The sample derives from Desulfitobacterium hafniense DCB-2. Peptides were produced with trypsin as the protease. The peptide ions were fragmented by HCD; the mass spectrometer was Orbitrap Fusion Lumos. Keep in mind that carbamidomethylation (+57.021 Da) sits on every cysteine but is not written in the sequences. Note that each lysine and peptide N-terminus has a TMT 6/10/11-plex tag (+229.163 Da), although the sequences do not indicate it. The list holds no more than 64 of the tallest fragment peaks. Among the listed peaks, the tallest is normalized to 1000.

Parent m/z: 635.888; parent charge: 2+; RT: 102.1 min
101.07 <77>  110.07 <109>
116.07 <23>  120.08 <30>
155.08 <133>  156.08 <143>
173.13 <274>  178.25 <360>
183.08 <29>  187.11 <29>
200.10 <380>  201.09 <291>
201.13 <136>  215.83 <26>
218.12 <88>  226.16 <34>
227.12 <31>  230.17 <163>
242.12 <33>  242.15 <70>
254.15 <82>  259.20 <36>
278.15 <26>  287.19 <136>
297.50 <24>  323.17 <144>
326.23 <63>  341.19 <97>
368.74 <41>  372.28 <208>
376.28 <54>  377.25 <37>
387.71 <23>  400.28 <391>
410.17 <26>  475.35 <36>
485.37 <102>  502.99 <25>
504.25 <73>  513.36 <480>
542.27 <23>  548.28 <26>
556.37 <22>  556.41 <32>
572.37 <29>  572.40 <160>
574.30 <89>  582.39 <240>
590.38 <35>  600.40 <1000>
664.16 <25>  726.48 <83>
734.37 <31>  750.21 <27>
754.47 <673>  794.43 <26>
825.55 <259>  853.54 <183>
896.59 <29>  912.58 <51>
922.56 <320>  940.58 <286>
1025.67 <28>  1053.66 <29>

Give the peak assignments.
[(218.12, "y2"), (287.19, "b1"), (400.28, "b2"), (513.36, "b3"), (600.40, "b4"), (754.47, "b6"), (853.54, "b7"), (940.58, "b8"), (1053.66, "b9"), (200.10, "y2-H2O"), (201.09, "y2-NH3"), (582.39, "b4-H2O"), (922.56, "b8-H2O"), (259.20, "a1"), (372.28, "a2"), (485.37, "a3"), (572.40, "a4"), (726.48, "a6"), (825.55, "a7"), (912.58, "a8"), (1025.67, "a9"), (155.08, "int PG"), (173.13, "int LS-CO"), (187.11, "int VS"), (201.13, "int LS"), (242.12, "int SPG"), (242.15, "int LQ"), (254.15, "int PGV"), (341.19, "int SPGV"), (101.07, "immonium Q"), (230.17, "whole tag")]

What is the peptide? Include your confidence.
GILSPGVSLQA - high

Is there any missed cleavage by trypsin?
Missed sites: 0.

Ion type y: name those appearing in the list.
y2.

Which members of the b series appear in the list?
b1, b2, b3, b4, b6, b7, b8 and b9.